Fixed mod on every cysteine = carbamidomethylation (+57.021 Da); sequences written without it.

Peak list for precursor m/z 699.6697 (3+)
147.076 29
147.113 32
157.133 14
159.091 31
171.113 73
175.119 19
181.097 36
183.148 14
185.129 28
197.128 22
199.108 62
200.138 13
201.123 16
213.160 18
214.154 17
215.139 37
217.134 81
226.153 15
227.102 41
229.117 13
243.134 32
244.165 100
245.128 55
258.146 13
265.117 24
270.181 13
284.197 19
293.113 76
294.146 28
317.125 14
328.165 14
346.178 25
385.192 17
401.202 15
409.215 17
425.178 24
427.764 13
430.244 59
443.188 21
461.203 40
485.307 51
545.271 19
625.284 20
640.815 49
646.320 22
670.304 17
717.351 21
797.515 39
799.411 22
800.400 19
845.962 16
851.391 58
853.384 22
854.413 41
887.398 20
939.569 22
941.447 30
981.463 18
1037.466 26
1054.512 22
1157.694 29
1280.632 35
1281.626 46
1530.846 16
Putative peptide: GTPTPFTDPELSHATDWPK, 99%
Matched intensity: 32%
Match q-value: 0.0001
Protein: EKC/KEOPS complex subunit CGI121 (MMYC01_200615, A0A175WGH9)
Peaks accounted for: y1 at 147.113 | imm W at 159.091 | y2-H2O at 226.153 | y2 at 244.165 | TPF-H2O internal at 328.165 | TPF internal at 346.178 | HATD internal at 425.178 | y3 at 430.244 | PFTD internal at 461.203 | y4 at 545.271 | y11(2+) at 640.815 | y5 at 646.320 | y6 at 717.351 | y7 at 854.413 | y8 at 941.447 | y11 at 1280.632 | y11 M+1 at 1281.626

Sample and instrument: The sample was prepared from Madurella mycetomatis. The protein sample was treated with trypsin for digestion. Tandem mass spectra were obtained on Q Exactive by means of HCD fragmentation.